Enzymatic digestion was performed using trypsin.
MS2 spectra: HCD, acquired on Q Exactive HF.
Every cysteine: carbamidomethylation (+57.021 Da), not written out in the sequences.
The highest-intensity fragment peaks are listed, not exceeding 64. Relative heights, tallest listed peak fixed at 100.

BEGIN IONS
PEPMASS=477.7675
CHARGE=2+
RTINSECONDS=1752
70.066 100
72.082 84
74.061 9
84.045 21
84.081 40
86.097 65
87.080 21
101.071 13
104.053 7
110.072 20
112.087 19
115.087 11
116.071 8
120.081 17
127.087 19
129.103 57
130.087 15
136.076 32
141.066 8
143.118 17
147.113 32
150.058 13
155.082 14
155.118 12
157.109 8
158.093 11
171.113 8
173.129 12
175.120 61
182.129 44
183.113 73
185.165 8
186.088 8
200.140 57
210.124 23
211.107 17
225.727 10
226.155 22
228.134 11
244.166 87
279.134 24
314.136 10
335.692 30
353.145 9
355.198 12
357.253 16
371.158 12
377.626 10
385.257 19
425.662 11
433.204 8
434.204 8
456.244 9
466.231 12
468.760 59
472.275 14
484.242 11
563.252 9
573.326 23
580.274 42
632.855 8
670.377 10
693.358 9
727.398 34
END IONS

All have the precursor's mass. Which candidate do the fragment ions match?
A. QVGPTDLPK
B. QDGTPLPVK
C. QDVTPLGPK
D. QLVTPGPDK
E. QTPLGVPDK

It's A: QVGPTDLPK. Matched b and y ions by option: 9 for A, 1 for B, 2 for C, 1 for D and 1 for E.

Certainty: 0.99
Peak labels:
70.066  imm(P)
72.082  imm(V)
74.061  imm(T)
84.045  imm(Q-17)
84.081  imm(K-17)
86.097  imm(L/I)
101.071  a1
127.087  internal-GP-28
129.103  y1-18
130.087  y1-17
147.113  y1
155.082  internal-GP
200.140  a2
210.124  b2-18
211.107  b2-17
226.155  y2-18
228.134  b2
244.166  y2
314.136  internal-PTD
335.692  y6^2
355.198  y7-18^2
357.253  y3
371.158  internal-GPTD
466.231  b5-17
468.760  precursor-18^2
472.275  y4
573.326  y5
580.274  b6-18
670.377  y6
693.358  b7-18
727.398  y7